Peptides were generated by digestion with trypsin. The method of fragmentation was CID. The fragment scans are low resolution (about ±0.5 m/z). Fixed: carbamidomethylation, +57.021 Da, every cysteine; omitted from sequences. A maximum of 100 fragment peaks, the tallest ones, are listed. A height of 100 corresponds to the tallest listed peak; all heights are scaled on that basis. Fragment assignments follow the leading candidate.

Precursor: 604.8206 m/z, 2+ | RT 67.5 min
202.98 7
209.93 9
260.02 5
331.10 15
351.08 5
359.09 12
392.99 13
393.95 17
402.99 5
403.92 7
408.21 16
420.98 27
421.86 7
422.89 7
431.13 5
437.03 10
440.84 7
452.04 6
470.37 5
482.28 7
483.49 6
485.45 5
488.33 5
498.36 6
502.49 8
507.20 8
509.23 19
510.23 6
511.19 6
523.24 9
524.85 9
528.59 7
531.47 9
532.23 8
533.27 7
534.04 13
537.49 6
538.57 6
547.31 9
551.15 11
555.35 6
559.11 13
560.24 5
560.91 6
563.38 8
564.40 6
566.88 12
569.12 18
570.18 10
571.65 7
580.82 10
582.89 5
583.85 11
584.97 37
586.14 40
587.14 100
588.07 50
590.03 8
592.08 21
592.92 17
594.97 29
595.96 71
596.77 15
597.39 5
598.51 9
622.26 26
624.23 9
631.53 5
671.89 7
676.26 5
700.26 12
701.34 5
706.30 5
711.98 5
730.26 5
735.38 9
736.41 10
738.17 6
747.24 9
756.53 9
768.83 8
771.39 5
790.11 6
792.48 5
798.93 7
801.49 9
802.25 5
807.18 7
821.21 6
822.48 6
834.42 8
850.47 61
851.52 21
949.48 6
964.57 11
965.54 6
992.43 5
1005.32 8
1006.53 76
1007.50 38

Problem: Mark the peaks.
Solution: 351.08 is y3 +FGK | 408.21 is y4 +G | 509.23 is y5 +T | 622.26 is y6 +L | 735.38 is y7 +I | 850.47 is y8 +D | 949.48 is y9 +V | 1006.53 is y10 +G | 202.98 is b2 +AM | 260.02 is b3 +G | 359.09 is b4 +V | 587.14 is b6 +DI | 700.26 is b7 +L | 801.49 is b8 +T | 331.10 is a4 | 595.96 is p-H2O++ | 510.23 is y5 M+1 | 588.07 is b6 M+1 | 701.34 is b7 M+1 | 851.52 is y8 M+1 | 1007.50 is y10 M+1

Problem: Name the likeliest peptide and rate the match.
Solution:
* AMGVDILTGFGK | 99%

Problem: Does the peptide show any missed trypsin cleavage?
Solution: No.

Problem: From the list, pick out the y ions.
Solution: y3, y4, y5, y6, y7, y8, y9 and y10.

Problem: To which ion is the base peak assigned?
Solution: Peak at m/z 587.14, assigned b6: the first 6 residues (AMGVDI), charge 1+.